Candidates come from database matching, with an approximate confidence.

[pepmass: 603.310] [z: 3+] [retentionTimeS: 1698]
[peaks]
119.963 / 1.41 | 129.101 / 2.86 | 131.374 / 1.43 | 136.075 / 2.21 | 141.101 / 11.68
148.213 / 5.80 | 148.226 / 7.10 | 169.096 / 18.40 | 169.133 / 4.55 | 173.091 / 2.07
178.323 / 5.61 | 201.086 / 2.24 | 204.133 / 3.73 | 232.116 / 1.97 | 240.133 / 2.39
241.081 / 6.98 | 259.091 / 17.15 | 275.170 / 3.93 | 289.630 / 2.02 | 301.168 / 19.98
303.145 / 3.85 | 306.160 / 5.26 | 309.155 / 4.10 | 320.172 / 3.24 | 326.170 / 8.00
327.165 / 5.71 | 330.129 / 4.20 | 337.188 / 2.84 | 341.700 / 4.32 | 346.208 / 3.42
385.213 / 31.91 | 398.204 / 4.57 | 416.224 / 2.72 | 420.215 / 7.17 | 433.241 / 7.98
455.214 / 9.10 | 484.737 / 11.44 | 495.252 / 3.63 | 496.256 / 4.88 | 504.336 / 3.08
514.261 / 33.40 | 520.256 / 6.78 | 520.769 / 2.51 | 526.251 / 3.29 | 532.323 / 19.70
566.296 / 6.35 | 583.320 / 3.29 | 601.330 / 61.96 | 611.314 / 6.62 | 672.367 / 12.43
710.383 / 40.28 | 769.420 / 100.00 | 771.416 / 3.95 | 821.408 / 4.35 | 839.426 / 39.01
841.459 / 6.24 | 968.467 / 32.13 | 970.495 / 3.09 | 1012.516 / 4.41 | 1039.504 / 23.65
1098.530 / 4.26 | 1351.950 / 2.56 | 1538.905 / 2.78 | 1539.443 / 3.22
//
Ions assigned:
- 204.133: y2
- 275.170: y3
- 346.208: y4
- 433.241: y5
- 601.330: y7
- 301.168: y7^2
- 672.367: y8
- 769.420: y9
- 514.261: b6
- 611.314: b7
- 306.160: b7^2
- 710.383: b8
- 839.426: b9
- 420.215: b9^2
- 968.467: b10
- 484.737: b10^2
- 1039.504: b11
- 520.256: b11^2
- 129.101: y1-H2O
- 583.320: y7-H2O
- 169.096: b2-NH3
- 496.256: b6-H2O
- 821.408: b9-H2O
- 173.091: internal AE-CO
- 201.086: internal AE
- 240.133: internal APA
- 241.081: internal EE-H2O
- 259.091: internal EE
- 326.170: internal EPV
- 327.165: internal APAS
- 330.129: internal EEA
- 337.188: internal APAP
- 398.204: internal PASAA
- 455.214: internal EPVE
- 495.252: internal PAPASA
- 526.251: internal PVEEA
Likeliest peptide: KGGAAEPVEEAPAPASAAGK
Confidence: confident
Formula: C77H126N22O28 | Calculated mass: 1806.9112 Da | Bonds covered: 12 of 19 | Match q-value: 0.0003 | Protein: Eukaryotic translation initiation factor 5B (FGENESH: predicted gene_5.522, A0A0K3CIQ8) | Residues whose order the peaks leave open: K1-E6, P14-A15, G19-K20

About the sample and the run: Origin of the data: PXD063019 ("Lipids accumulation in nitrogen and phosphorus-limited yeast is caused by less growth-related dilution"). Species in the dataset: Yarrowia lipolytica and Rhodotorula toruloides. Conditions of this sample: strain: IFO0880; material: cells; method: label-free data-dependent acquisition, Orbitrap Fusion Lumos. Digestion: trypsin. Tandem mass spectra were obtained by HCD.